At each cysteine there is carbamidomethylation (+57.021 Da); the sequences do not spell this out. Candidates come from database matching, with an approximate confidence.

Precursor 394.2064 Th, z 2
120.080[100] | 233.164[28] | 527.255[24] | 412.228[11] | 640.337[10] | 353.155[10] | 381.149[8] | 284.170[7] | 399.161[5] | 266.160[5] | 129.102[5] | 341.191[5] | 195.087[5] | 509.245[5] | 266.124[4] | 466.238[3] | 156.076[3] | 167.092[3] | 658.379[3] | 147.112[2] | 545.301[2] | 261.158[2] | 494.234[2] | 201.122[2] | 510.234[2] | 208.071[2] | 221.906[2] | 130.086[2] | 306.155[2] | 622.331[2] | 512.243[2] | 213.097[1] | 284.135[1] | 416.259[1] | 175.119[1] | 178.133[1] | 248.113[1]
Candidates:
* FLDAGHK (prob. 99%)
Mods: none
Formula: C36H54N10O10
Calculated mass: 786.4024 Da
Share of listed intensity explained: 82%
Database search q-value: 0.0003
Measured neutral mass: 786.398 Da
Order taken from the database: none
What each peak is: {"147.112": "y(1)+", "284.170": "y(2)+", "341.191": "y(3)+", "412.228": "y(4)+", "527.255": "y(5)+", "640.337": "y(6)+", "261.158": "b(2)+", "129.102": "y(1)-H2O+", "130.086": "y(1)-NH3+", "266.160": "y(2)-H2O+", "509.245": "y(5)-H2O+", "622.331": "y(6)-H2O+", "233.164": "a(2)+", "167.092": "internal GH-CO", "195.087": "internal GH", "266.124": "internal AGH", "381.149": "internal DAGH", "120.080": "imm. F"}

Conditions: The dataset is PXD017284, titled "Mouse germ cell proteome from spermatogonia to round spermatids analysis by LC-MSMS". Taxon: Mus musculus. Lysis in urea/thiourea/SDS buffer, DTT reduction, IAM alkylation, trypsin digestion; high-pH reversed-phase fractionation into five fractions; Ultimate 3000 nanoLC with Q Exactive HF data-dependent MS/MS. Conditions of this sample: material: male germ cells; fraction: fraction 2. Cleavage enzyme: trypsin. Instrument: Q Exactive HF; fragmentation: HCD.